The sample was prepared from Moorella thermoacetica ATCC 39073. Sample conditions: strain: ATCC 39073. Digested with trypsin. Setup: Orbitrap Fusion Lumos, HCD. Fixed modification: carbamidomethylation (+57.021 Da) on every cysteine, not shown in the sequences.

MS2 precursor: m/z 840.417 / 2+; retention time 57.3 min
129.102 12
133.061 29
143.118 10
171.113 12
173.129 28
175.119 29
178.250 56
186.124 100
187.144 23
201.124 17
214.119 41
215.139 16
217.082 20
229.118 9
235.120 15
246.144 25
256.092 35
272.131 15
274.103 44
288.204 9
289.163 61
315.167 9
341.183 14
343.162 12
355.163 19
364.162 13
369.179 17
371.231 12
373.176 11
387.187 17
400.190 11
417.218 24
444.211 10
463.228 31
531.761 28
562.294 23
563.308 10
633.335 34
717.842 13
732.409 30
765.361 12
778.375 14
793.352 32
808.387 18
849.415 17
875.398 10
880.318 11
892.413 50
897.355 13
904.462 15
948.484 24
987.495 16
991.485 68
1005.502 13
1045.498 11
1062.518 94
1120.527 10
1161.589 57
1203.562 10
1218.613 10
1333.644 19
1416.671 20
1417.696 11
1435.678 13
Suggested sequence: NVTDPHEVVAVGDTIN
How sure: 99%
Could also be: none found
Mods: none | Theoretical neutral mass: 1678.8162 Da | Bonds covered: 11 of 15 | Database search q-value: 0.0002 | Peptide ends: one end was not made by the enzyme
Peak identities: {"186.12": "a2", "1062.52": "b10", "991.49": "b9", "1161.59": "b11", "892.41": "b8", "274.10": "int(GDT)", "214.12": "b2", "256.09": "int(GDT-H2O)", "633.34": "int(PHEVVA)", "793.35": "b7", "463.23": "int(PHEV)", "133.06": "y1", "531.76": "b10++", "173.13": "int(VT-CO)", "246.14": "y2", "187.14": "int(TI-CO)", "217.08": "int(TD)", "1416.67": "b14-H2O", "1333.64": "b13", "201.12": "int(VT)", "387.19": "int(GDTI)", "215.14": "int(TI)", "235.12": "int(PH)", "364.16": "int(PHE)", "717.84": "b14++", "343.16": "int(AVGD)", "171.11": "int(VA)", "1045.50": "b10-NH3", "1218.61": "b12", "875.40": "b8-NH3", "444.21": "y4-H2O", "143.12": "int(VA-CO)", "315.17": "b3", "229.12": "y2-NH3"}